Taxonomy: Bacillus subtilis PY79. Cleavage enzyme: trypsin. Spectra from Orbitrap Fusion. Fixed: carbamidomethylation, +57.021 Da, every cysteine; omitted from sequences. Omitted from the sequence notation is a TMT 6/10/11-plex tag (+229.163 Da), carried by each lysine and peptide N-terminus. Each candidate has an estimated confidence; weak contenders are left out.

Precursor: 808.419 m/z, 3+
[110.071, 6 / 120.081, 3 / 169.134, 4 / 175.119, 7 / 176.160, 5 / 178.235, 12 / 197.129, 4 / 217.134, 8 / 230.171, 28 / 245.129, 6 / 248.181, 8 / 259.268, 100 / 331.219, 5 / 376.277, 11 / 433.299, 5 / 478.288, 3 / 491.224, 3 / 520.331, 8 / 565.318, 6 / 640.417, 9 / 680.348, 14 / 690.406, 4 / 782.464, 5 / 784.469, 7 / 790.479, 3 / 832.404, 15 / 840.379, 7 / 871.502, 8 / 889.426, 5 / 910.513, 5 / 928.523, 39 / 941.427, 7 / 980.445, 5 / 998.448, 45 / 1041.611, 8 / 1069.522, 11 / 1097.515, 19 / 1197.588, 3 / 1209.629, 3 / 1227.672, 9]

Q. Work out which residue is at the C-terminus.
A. The residue is arginine (R).

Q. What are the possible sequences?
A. {"TFSDCTGVVGEIGSGSPVVAVR": 0.99}

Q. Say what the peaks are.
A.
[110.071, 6 [n/a] / 120.081, 3 [F immonium] / 169.134, 4 [internal PV-CO] / 175.119, 7 [y1] / 176.160, 5 [n/a] / 178.235, 12 [n/a] / 197.129, 4 [internal PV] / 217.134, 8 [n/a] / 230.171, 28 [whole tag] / 245.129, 6 [n/a] / 248.181, 8 [n/a] / 259.268, 100 [n/a] / 331.219, 5 [b1] / 376.277, 11 [n/a] / 433.299, 5 [n/a] / 478.288, 3 [b2] / 491.224, 3 [n/a] / 520.331, 8 [n/a] / 565.318, 6 [b3] / 640.417, 9 [y6] / 680.348, 14 [b4] / 690.406, 4 [n/a] / 782.464, 5 [n/a] / 784.469, 7 [y8] / 790.479, 3 [n/a] / 832.404, 15 [n/a] / 840.379, 7 [b5] / 871.502, 8 [y9] / 889.426, 5 [n/a] / 910.513, 5 [y10-H2O] / 928.523, 39 [y10] / 941.427, 7 [b6] / 980.445, 5 [b7-H2O] / 998.448, 45 [b7] / 1041.611, 8 [y11] / 1069.522, 11 [a8] / 1097.515, 19 [b8] / 1197.588, 3 [n/a] / 1209.629, 3 [n/a] / 1227.672, 9 [y13]]

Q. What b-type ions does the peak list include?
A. b1, b2, b3, b4, b5, b6, b7 and b8.

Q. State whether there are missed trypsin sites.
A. None.